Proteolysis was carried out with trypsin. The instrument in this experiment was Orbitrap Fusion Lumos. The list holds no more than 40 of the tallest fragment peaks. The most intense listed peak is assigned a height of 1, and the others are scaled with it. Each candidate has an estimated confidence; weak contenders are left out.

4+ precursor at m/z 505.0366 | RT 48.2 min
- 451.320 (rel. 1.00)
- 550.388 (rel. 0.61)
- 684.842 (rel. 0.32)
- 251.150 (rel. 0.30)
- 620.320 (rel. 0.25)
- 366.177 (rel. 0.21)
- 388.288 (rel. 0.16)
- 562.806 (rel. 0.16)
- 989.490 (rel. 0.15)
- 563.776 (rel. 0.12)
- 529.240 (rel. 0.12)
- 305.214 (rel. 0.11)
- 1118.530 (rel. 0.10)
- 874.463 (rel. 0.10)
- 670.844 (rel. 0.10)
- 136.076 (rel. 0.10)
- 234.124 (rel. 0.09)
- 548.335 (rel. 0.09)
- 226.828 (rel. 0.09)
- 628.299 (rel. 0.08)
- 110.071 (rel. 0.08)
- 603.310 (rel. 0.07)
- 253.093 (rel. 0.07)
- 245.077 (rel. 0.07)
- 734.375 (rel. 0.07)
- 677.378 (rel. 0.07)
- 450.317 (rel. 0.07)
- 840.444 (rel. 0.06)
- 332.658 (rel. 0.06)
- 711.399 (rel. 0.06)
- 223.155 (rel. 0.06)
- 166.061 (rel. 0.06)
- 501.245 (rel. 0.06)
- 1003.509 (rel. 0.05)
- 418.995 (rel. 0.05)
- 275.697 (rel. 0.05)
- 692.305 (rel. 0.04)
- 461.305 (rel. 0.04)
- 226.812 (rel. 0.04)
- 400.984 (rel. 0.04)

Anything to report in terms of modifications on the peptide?
Yes; a TMTpro tag on K6 and a TMTpro tag on K11.

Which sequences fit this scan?
LHDYYK(+304.21)DEVVK(+304.21) (confidence 0.99)

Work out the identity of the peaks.
- 110.07: H immonium
- 136.08: Y immonium
- 223.16: a2
- 245.08: int(DE)
- 251.15: b2
- 253.09: int(HD)
- 275.70: y2²⁺
- 305.21: intact tag
- 366.18: b3
- 451.32: y1
- 501.25: a4
- 529.24: b4
- 548.34: int(K(+304.21)D)
- 550.39: y2
- 562.81: b6²⁺
- 620.32: b7²⁺
- 677.38: int(K(+304.21)DE)
- 684.84: b8²⁺
- 692.31: b5
- 711.40: int(YK(+304.21)D)
- 734.38: b9²⁺
- 840.44: int(YK(+304.21)DE)
- 874.46: int(DYYK(+304.21))

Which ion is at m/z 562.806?
The signal at m/z 562.806 corresponds to b6²⁺, namely the first 6 residues (LHDYYK), charge 2+.

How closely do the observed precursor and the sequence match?
From the calculated m/z, 505.0367, an error of -0.2 ppm follows.